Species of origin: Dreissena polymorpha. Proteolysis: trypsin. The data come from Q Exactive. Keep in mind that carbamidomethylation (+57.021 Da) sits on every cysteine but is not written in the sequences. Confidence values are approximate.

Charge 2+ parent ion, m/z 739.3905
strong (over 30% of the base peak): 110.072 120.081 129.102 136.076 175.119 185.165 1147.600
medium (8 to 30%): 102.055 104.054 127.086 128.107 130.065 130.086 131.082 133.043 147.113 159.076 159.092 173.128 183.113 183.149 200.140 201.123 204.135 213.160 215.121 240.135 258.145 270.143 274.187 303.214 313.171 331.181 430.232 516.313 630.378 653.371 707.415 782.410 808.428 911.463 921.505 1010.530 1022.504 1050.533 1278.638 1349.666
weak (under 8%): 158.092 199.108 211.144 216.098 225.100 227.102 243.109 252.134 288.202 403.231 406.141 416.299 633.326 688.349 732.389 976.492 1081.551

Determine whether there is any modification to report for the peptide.
Negative.

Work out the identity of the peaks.
- 175.119: y1
- 403.231: y3
- 516.313: y4
- 808.428: y6
- 921.505: y7
- 1147.600: y9
- 1278.638: y10
- 1349.666: y11
- 200.140: b2
- 331.181: b3
- 158.092: y1-17
- 183.113: b2-17
- 313.171: b3-18
- 102.055: imm E
- 104.054: imm M
- 136.076: imm Y

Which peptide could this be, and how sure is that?
KAMPELYELVER (0.99)

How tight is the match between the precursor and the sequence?
The calculated m/z equals 739.3896; accordingly, the error equals +1.2 ppm.